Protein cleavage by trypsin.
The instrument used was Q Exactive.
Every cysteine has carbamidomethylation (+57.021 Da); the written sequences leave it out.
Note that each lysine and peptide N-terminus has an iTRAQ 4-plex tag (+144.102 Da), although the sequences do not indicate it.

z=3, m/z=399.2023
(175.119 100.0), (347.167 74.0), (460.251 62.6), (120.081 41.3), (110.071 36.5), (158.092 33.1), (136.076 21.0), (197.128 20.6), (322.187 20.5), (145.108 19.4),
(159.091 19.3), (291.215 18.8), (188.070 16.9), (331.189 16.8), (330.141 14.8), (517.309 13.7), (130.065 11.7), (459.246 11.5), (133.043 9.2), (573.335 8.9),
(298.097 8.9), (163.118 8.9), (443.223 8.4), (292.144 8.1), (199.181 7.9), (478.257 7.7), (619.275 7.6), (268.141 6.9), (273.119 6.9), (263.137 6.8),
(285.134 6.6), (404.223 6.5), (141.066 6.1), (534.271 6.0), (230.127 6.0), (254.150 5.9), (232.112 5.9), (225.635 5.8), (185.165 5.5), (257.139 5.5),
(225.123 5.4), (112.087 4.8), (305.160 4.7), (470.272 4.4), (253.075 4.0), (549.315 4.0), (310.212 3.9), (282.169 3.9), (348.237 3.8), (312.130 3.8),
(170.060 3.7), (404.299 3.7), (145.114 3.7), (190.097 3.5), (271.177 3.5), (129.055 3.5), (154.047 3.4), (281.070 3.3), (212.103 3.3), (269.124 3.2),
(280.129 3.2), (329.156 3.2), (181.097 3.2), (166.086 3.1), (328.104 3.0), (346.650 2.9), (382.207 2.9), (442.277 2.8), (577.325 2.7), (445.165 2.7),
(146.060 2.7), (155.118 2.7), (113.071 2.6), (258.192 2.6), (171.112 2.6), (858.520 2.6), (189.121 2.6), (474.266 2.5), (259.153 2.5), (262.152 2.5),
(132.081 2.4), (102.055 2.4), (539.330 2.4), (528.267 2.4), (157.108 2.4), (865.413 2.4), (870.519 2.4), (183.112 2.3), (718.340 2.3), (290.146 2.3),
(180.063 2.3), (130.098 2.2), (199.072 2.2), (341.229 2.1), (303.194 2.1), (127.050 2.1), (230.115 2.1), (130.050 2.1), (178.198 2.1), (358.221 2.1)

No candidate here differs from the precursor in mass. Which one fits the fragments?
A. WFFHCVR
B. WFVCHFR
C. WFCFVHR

B fits best.

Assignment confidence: secure
Peak labels:
175.12 → y1
322.19 → y2
459.25 → y3
230.13 → y3^2+
619.28 → y4
718.34 → y5
865.41 → y6
331.19 → b1
478.26 → b2
577.33 → b3
157.11 → y1-H2O
158.09 → y1-NH3
305.16 → y2-NH3
460.25 → b2-H2O
303.19 → a1
257.14 → int. HF-CO
285.13 → int. HF
298.10 → int. CH
445.17 → int. CHF
110.07 → imm(H)
112.09 → imm(R-NH3)
120.08 → imm(F)
133.04 → imm(C(cam))
159.09 → imm(W)
145.11 → cleaved tag